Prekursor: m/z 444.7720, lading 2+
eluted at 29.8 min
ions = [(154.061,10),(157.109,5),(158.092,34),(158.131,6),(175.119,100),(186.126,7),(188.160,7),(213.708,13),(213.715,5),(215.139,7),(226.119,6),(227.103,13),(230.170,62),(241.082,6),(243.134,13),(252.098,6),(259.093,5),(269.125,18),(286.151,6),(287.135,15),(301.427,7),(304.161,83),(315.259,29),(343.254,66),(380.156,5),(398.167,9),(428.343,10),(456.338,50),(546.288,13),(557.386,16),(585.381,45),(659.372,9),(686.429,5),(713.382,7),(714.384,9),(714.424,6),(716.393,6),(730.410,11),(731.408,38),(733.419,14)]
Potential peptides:
1) (tmt)-IIGNSVG: 90%
Modifications: a TMT 6/10/11-plex tag on the N-terminus; Monoisotopic mass: 887.5279 Da; Mass error: +1.7 ppm; Matched intensity: 30%; Cleavages seen: 3 of 6; Neutral mass: 887.529 Da; Order taken from the database: G3-S5, V6-G7
Fragment assignments: 546.29 = y6, 343.25 = b1, 456.34 = b2, 714.42 = b5, 315.26 = a1, 428.34 = a2, 230.17 = tag ion

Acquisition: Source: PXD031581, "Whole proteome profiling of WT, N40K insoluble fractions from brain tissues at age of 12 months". The sample is from Mus musculus. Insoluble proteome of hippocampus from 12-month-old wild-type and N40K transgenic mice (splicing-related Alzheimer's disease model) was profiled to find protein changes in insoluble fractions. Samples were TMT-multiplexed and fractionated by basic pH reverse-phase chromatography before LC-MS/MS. Conditions of this sample: run type: fraction series; material: hippocampus; time: 12 months of age; extract: RIPA-insoluble fraction (8 M urea, 2% SDS); tmt mix: wild type and N40K transgenic; fraction: 36. Protein digestion was performed with trypsin. Peptides were fragmented with HCD and the spectra were recorded on Q Exactive HF.